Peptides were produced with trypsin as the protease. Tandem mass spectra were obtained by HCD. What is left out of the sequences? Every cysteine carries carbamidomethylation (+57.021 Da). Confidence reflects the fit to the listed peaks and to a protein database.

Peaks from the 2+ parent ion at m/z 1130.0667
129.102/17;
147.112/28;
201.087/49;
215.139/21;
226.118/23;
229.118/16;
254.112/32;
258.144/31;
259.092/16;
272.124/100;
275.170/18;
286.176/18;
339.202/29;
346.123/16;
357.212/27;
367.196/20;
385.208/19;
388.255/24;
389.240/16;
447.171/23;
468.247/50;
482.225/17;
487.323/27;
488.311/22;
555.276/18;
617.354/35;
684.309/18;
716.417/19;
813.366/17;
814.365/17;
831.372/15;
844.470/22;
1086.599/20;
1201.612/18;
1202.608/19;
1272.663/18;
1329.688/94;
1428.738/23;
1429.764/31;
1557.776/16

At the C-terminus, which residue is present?
K, that is, lysine.

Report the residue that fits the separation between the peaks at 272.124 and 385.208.
Taking the difference yields 113.084, in agreement with leucine or isoleucine (L/I), residue mass 113.084.

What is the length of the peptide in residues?
The peptide is 21 residues long.

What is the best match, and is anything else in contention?
EAALTSEEVGADLEQVEVLQ[Deamidated]K, good, 95%; or EAALTSEEVGADLEQ[Deamidated]VEVLQK, speculative, 5%

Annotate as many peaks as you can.
272.124 b3; 1329.688 y12; 468.247 b5-H2O; 201.087 b2; 617.354 y5; 254.112 b3-H2O; 258.144 y2-H2O; 147.112 y1; 357.212 a4; 447.171 int TSEE; 1428.738 y13; 844.470 y7; 488.311 y4; 215.139 int LT; 1086.599 y9; 367.196 b4-H2O; 1202.608 y10 13C; 716.417 y6; 385.208 b4; 1272.663 y11; 684.309 b7-H2O; 555.276 b6-H2O; 1201.612 y10; 286.176 int ALT; 814.365 b8-H2O 13C; 129.102 y1-H2O; 813.366 b8-H2O; 346.123 int SEE; 389.240 y3; 1557.776 y14; 229.118 int EV; 259.092 int EE; 831.372 b8

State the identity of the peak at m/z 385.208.
m/z 385.208 represents b4, namely the first 4 residues (EAAL), charge 1+.

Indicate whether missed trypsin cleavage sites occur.
No site was missed.

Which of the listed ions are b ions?
b2, b3, b4 and b8.

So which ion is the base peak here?
m/z 272.124 is labelled b3, which refers to the first 3 residues (EAA), charge 1+.